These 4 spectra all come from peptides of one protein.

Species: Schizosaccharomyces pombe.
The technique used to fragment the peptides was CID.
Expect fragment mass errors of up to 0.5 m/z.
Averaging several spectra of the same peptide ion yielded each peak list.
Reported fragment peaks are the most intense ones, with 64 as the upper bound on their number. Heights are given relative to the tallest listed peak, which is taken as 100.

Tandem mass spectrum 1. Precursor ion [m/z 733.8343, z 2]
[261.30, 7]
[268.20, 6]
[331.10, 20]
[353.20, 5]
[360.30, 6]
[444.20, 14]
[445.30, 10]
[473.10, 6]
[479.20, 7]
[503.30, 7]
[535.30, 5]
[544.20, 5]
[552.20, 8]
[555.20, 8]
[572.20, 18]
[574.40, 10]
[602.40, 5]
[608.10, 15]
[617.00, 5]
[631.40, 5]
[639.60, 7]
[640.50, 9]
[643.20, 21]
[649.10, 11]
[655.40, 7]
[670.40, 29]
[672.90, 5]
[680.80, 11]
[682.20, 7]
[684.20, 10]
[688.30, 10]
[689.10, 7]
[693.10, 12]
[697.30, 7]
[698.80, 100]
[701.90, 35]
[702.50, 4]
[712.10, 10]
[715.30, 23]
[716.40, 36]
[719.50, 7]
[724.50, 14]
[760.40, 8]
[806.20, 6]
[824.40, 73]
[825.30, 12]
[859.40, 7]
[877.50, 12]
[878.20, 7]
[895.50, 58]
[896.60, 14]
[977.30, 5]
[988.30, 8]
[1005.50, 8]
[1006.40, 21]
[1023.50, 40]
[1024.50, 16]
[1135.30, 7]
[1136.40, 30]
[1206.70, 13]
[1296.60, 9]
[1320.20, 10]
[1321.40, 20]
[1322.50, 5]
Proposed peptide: VAC(+57.02)IQASEEM(+15.99)ANK
Chance of being right: 99%
Could also be: nothing close
Identified fragments: 261.30 y2, 331.10 b3, 444.20 b4, 479.20 y4, 544.20 a5, 555.20 b5-NH3, 572.20 b5, 608.10 y5, 643.20 b6, 649.10 y11(2+), 684.20 y12(2+), 806.20 y7-H2O, 824.40 y7, 825.30 y7+i, 859.40 b8, 878.20 y8-NH3, 895.50 y8, 896.60 y8+i, 988.30 b9, 1005.50 y9-H2O, 1006.40 y9-NH3, 1023.50 y9, 1024.50 y9+i, 1135.30 b10, 1136.40 y10, 1206.70 b11, 1296.60 y11

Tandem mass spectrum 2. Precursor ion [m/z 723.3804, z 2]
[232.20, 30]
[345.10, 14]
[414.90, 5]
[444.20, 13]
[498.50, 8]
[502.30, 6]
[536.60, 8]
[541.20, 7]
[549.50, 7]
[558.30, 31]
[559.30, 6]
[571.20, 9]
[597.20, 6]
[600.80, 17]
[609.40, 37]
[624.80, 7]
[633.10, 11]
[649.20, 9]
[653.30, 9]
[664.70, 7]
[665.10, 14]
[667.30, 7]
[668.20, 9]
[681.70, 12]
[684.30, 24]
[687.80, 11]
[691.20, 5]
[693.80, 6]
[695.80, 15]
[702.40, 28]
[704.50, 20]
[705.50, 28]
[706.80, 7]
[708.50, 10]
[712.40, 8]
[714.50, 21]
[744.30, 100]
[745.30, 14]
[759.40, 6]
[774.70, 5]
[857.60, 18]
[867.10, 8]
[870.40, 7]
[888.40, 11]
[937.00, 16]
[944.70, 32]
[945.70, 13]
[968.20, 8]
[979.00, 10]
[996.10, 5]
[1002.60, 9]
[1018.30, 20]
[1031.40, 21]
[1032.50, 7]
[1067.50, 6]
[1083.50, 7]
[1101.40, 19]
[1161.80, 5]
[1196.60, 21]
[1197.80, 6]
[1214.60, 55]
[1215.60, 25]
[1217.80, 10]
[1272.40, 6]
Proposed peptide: VEWSSIWNVLGR
Chance of being right: 99%
Could also be: nothing close
Identified fragments: 232.20 y2, 345.10 y3, 444.20 y4, 502.30 b4, 541.20 y5-NH3, 558.30 y5, 559.30 y5+i, 571.20 b5-H2O, 609.40 y10(2+), 684.30 b6-H2O, 702.40 b6, 714.50 precursor-H2O(2+), 744.30 y6, 745.30 y6+i, 857.60 y7, 870.40 b7-H2O, 888.40 b7, 944.70 y8, 945.70 y8+i, 1002.60 b8, 1031.40 y9, 1032.50 y9+i, 1083.50 b9-H2O, 1101.40 b9, 1196.60 b10-H2O, 1214.60 b10, 1215.60 b10+i, 1217.80 y10

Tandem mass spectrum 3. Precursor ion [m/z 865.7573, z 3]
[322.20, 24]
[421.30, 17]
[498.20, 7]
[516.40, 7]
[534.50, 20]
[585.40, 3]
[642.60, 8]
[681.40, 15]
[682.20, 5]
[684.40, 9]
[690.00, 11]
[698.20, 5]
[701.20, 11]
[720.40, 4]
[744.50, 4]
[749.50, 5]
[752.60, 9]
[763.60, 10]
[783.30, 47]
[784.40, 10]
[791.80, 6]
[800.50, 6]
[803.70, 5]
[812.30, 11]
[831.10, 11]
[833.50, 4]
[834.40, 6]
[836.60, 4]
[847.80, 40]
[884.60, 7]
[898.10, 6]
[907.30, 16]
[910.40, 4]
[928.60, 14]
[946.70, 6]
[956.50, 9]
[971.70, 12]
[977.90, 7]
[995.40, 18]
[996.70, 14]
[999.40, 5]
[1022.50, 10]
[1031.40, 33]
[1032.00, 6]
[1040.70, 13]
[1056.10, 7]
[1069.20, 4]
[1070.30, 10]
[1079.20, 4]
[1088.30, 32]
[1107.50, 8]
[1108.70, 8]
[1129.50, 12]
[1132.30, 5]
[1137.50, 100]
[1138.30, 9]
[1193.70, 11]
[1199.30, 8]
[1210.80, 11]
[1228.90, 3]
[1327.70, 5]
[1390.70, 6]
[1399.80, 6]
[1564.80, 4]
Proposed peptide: VDADDPAVTSVENSSIQDAFLVFR
Chance of being right: 99%
Could also be: nothing close
Identified fragments: 322.20 y2, 421.30 y3, 534.50 y4, 681.40 y5, 684.40 b7, 690.00 y12-H2O(2+), 701.20 b14(2+), 744.50 b15(2+), 752.60 y6, 763.60 y13(2+), 783.30 b8, 784.40 b8+i, 847.80 y15-H2O(2+) or y15-NH3(2+), 884.60 b9, 898.10 y16-H2O(2+), 907.30 y16(2+), 956.50 y17(2+), 995.40 y8, 1022.50 b20-H2O(2+), 1031.40 b20(2+), 1040.70 y19(2+), 1070.30 b11, 1079.20 b21-H2O(2+), 1088.30 b21(2+), 1137.50 b22(2+)

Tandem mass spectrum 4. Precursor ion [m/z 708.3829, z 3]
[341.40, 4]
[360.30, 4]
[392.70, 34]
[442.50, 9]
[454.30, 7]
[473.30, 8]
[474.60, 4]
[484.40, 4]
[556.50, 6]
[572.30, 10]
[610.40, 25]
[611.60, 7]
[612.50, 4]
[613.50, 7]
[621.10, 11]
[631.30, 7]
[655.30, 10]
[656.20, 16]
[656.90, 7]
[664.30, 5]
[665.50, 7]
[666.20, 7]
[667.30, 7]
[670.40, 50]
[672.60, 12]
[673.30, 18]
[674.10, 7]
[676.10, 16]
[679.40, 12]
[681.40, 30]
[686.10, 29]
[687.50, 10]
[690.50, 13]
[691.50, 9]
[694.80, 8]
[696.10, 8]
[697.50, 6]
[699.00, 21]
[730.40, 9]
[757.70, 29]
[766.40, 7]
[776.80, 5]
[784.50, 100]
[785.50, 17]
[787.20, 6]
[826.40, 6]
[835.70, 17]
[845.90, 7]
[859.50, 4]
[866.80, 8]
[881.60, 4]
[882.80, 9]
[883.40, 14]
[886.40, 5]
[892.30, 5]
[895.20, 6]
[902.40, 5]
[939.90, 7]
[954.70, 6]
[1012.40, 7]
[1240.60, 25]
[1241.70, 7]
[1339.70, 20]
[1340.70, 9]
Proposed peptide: VQLIGVGVDETEVPDVINAR
Chance of being right: 99%
Could also be: nothing close
Identified fragments: 360.30 y3, 392.70 y7(2+), 442.50 y8(2+), 454.30 b4, 473.30 y4, 556.50 b11(2+), 572.30 y5, 610.40 b6, 611.60 b6+i, 621.10 b12(2+), 670.40 b13(2+), 679.40 y12(2+), 687.50 y6, 757.70 y14(2+), 784.50 y7, 785.50 y7+i, 835.70 y16(2+), 881.60 b9, 883.40 y8, 1240.60 b12, 1241.70 b12+i, 1339.70 b13, 1340.70 b13+i

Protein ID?
ADP-ribosylation factor guanine nucleotide-exchange factor sec72 (sec72, Q9P7V5).